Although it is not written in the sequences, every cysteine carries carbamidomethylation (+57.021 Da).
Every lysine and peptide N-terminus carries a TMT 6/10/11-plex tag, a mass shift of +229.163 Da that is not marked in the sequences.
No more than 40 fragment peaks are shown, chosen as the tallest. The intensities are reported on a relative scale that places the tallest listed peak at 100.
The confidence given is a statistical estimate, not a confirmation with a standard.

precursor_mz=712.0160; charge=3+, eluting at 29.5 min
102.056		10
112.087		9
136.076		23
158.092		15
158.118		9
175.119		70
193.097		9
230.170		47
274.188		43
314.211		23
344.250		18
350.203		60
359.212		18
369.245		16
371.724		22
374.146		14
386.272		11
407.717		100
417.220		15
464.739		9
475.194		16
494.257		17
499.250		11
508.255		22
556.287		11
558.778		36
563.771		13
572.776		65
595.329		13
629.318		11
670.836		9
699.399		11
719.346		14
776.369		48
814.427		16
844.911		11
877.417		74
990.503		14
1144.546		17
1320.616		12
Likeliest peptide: RPTDDGGSEITGYH(ox)VER (0.70)
Peak annotations: 102.056 (immonium E), 112.087 (immonium R-NH3), 136.076 (immonium Y), 158.092 (y1-NH3), 175.119 (y1), 230.170 (whole tag), 350.203 (b4++), 374.146 (int GYH(ox)), 386.272 (b1), 407.717 (b5++), 464.739 (b7++), 475.194 (int TGYH(ox)), 499.250 (b8-H2O++), 508.255 (b8++), 556.287 (y4), 563.771 (b9-H2O++), 572.776 (b9++), 629.318 (b10++), 670.836 (b11-H2O++), 699.399 (b4), 719.346 (y5), 776.369 (y6), 814.427 (b5), 877.417 (y7), 990.503 (y8), 1144.546 (b9), 1320.616 (y12)

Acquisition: The sample comes from Mus musculus. Sample details: strain: C57BL/6 background; material: tibialis anterior muscle; health: mixed: healthy and Duchenne muscular dystrophy models; time: 16 weeks of age; multiplexed genotypes: wild type, mdx, mdx52 (3 mice each); fraction: IEF fraction 32. The proteins were cleaved with trypsin. Data were collected with HCD fragmentation on Q Exactive.